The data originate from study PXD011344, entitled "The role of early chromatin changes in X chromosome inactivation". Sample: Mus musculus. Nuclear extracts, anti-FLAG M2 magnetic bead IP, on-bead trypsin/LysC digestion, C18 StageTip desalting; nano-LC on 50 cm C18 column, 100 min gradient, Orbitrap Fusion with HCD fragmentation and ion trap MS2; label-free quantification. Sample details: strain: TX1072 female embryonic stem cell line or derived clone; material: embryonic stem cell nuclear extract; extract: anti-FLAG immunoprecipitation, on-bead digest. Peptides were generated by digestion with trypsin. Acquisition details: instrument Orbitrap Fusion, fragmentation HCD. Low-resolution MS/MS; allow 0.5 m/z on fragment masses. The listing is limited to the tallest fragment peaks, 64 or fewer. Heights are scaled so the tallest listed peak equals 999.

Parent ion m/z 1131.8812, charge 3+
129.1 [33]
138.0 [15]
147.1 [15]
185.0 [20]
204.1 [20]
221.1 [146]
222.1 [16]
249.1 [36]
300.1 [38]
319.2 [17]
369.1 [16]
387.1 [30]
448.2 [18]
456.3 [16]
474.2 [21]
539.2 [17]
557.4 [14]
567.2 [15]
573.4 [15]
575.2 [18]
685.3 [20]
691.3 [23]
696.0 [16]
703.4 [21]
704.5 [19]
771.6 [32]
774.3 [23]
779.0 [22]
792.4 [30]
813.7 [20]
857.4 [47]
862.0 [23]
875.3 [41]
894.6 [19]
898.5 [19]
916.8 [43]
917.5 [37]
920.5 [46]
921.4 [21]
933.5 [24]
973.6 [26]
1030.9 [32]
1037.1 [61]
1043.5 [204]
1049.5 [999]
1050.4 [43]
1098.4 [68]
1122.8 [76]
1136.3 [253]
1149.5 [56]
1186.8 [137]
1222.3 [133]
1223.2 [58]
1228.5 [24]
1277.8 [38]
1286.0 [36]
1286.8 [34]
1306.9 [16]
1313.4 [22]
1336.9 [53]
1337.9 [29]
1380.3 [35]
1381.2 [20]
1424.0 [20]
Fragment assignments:
- 129.1: y1-H2O
- 221.1: a2
- 249.1: b2
- 691.3: y6
- 774.3: y7-H2O
- 792.4: y7
- 916.8: y16 2+
- 920.5: y8
- 921.4: y8 iso1
- 933.5: b9-H2O
- 973.6: y17 2+
- 1043.5: y29-H2O 3+
- 1049.5: y29 3+
- 1098.4: y30 3+
- 1136.3: y20 2+
- 1149.5: y10
- 1186.8: y21 2+
- 1222.3: y22 2+
- 1336.9: y24 2+
- 1380.3: y25 2+
Matches:
#1 TFPSDSSTQATPDLLKGQQELTQQTNEETAK, almost certain
Elemental formula: C142H229N39O57
Calculated mass: 3392.6220 Da
Precursor mass error: -0.1 ppm
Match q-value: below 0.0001
Organism: Mus musculus
Measured neutral mass: 3392.622 Da
Order not fixed by the main ion series: P3-S6, T8-Q9, P12-L14, K16-L21, T22-Q23, N26-K31